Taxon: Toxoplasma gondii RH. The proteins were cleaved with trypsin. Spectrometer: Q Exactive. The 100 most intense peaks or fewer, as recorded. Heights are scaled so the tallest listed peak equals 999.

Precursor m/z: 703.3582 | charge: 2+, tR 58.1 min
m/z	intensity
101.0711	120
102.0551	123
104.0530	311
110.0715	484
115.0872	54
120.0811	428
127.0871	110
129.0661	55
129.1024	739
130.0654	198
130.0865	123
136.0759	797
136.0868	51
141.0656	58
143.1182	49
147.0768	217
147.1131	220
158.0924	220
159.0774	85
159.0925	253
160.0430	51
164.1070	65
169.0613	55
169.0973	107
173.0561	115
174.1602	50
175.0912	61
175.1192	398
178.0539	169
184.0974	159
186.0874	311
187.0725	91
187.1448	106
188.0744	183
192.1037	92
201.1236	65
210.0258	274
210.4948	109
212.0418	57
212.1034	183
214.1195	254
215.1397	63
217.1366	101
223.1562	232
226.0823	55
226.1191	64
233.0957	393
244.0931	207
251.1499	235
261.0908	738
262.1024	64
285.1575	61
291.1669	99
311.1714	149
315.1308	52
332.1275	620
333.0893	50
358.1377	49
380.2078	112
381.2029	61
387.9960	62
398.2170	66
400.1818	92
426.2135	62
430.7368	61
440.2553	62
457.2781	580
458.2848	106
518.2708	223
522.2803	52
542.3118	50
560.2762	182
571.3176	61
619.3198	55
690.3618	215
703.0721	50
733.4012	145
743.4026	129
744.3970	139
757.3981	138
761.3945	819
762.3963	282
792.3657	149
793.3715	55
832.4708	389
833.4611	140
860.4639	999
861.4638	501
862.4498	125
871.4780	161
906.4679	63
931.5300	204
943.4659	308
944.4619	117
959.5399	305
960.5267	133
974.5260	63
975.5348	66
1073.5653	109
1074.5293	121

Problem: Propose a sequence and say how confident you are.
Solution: {"RVFDTAAVVNADGA": 0.99}

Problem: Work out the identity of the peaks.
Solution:
imm F: 120.0811
y2-H2O: 129.0661
y2: 147.0768
y3-H2O: 244.0931
y3: 262.1024
internal VNA: 285.1575
y4-H2O: 315.1308
internal NADG: 358.1377
b7++: 381.2029
internal VNAD: 400.1818
b8++: 430.7368
b4: 518.2708
b5: 619.3198
b6: 690.3618
a7: 733.4012
b7: 761.3945
b7 iso1: 762.3963
a8: 832.4708
b8: 860.4639
b8 iso1: 861.4638
b9: 959.5399
b10: 1073.5653

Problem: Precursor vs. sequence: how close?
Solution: Referenced to the computed m/z of 703.3571, the error is +1.5 ppm.

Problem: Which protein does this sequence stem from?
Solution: Histidine--tRNA ligase, cytoplasmic (TGVEG_280600, V4ZDJ3), residues 1239 to 1252; it is shared, with other genes numbering 1.

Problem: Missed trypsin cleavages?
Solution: 1 missed: after R1.